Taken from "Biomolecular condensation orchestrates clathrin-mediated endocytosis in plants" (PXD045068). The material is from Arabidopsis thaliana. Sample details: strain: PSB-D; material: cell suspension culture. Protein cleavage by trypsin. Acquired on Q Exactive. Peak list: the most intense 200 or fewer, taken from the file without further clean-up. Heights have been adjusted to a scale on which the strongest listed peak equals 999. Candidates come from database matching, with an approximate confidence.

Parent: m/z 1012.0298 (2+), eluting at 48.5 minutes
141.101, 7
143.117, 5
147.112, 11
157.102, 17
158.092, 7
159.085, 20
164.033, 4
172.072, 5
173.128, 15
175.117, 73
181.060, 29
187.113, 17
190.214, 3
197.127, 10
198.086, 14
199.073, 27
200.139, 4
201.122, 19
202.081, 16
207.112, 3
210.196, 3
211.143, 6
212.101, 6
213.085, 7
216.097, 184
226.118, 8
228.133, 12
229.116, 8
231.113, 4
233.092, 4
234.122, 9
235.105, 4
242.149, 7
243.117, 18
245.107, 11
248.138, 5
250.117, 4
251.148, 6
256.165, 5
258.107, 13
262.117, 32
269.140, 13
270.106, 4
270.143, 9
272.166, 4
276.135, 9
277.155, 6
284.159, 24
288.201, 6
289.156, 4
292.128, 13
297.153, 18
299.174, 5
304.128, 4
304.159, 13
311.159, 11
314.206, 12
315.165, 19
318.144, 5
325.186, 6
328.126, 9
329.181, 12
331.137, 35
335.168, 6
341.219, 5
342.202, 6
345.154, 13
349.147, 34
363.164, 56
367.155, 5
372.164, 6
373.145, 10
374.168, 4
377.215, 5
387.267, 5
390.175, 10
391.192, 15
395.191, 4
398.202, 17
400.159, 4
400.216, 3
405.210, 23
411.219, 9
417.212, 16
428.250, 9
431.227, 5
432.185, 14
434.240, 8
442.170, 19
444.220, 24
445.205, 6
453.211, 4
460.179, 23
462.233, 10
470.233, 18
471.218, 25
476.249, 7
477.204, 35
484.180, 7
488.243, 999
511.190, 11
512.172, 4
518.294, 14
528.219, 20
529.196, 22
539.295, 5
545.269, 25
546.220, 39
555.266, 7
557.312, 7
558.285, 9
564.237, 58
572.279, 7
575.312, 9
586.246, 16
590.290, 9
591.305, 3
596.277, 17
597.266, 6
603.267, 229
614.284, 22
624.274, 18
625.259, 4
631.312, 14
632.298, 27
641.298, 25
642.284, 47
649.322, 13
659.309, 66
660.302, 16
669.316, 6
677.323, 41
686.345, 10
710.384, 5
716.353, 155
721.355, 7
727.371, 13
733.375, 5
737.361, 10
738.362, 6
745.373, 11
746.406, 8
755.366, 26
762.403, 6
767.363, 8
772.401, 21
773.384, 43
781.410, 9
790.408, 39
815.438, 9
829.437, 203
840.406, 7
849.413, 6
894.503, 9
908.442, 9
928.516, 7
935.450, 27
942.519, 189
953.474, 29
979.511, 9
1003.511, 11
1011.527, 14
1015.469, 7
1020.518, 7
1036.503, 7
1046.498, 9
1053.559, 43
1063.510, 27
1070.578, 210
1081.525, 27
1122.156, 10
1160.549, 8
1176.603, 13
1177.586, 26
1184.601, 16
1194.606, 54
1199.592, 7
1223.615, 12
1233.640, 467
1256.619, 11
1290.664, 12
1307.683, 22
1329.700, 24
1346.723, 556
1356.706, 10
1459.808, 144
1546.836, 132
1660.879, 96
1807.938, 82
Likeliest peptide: SQFNSILYQLLLDPSER
How sure: 99%
Calculated monoisotopic mass: 2022.0422 Da; Explained intensity: 80%; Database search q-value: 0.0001; Measured neutral mass: 2022.045 Da; Residues the ladder does not order: S1-Q2
Marked peaks: y1-NH3+ at 158.092, int(SI-CO) at 173.128, y1+ at 175.117, b2-H2O+ at 198.086, b2-NH3+ at 199.073, int(SI) at 201.122, int(NS) at 202.081, int(DP) at 213.085, b2+ at 216.097, int(LD) at 229.116, int(FN-CO) at 234.122, int(QL) at 242.149, int(QF-CO) at 248.138, int(FN) at 262.117, int(QF) at 276.135, int(LY) at 277.155, int(YQ) at 292.128, int(NSI-H2O) at 297.153, y2+ at 304.159, int(SIL) at 314.206, int(NSI) at 315.165, int(FNS-H2O) at 331.137, a3+ at 335.168, int(LLD) at 342.202, b3-H2O+ at 345.154, int(FNS) at 349.147, b3+ at 363.164, y3-NH3+ at 374.168, int(QFN) at 390.175, y3+ at 391.192, int(LYQ) at 405.210, int(NSIL) at 428.250, b4-NH3+ at 460.179, int(FNSI) at 462.233, y4-H2O+ at 470.233, y4-NH3+ at 471.218, b4+ at 477.204, y4+ at 488.243, int(ILYQ) at 518.294, b5+ at 564.237, y5-NH3+ at 586.246, y5+ at 603.267, a6+ at 649.322, b6-H2O+ at 659.309, b6+ at 677.323, y6+ at 716.353, b7-H2O+ at 772.401, b7-NH3+ at 773.384, b7+ at 790.408, y7+ at 829.437, b8-H2O+ at 935.450, y8+ at 942.519, b8+ at 953.474, prec-NH3++ at 1003.511, y9-NH3+ at 1053.559, b9-H2O+ at 1063.510, y9+ at 1070.578, b9+ at 1081.525, b10-H2O+ at 1176.603, b10-NH3+ at 1177.586, b10+ at 1194.606, y10+ at 1233.640, b11-NH3+ at 1290.664, b11+ at 1307.683, y11-NH3+ at 1329.700, y11+ at 1346.723, y12+ at 1459.808, y13+ at 1546.836, y14+ at 1660.879, y15+ at 1807.938